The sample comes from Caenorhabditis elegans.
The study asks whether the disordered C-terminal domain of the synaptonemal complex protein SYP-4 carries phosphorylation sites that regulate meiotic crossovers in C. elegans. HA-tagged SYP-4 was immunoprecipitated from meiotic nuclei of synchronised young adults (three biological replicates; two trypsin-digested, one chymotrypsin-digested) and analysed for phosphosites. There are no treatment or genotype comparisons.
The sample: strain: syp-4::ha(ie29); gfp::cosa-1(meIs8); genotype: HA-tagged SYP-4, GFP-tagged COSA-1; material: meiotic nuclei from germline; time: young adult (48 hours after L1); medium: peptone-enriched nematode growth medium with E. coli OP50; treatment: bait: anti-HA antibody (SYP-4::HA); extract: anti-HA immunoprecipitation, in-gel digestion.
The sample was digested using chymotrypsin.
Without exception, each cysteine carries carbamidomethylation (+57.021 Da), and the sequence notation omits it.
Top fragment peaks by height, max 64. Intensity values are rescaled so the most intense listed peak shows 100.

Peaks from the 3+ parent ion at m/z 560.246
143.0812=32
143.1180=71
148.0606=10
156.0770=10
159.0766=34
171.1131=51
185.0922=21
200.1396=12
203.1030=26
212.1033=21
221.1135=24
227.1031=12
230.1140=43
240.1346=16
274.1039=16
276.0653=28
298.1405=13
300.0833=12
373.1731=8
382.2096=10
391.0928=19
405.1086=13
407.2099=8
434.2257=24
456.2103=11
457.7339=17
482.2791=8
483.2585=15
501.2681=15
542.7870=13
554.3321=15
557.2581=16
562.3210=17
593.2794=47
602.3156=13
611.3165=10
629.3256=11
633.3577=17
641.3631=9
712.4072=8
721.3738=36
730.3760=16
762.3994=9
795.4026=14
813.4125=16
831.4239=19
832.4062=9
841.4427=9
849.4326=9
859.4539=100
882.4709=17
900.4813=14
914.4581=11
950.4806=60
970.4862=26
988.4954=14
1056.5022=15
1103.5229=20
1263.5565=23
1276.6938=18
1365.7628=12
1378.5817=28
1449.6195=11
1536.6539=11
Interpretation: AASADCDEPEAKKSAE, probability 0.99
Modified residues: only the fixed ones
Molecular formula: C66H107N19O30S
Share of listed intensity explained: 39%
Source protein: Acidic leucine-rich nuclear phosphoprotein 32-related protein 2 (T19H12.2, O01615)
Species: Caenorhabditis elegans
Interpreted peaks: {"y1": 148.06, "y4": 434.23, "y5": 562.32, "y6": 633.36, "y7": 762.40, "y8": 859.45, "y9": 988.50, "y10": 1103.52, "y11": 1263.56, "y12": 1378.58, "y13": 1449.62, "y14": 1536.65, "b2": 143.08, "b3": 230.11, "y8-H2O": 841.44, "y9-H2O": 970.49, "b3-H2O": 212.10, "internal SAD": 274.10, "internal PEA": 298.14, "internal DCD": 391.09, "internal CDE": 405.11, "internal PEAKK": 554.33, "internal PEAKKS": 641.36}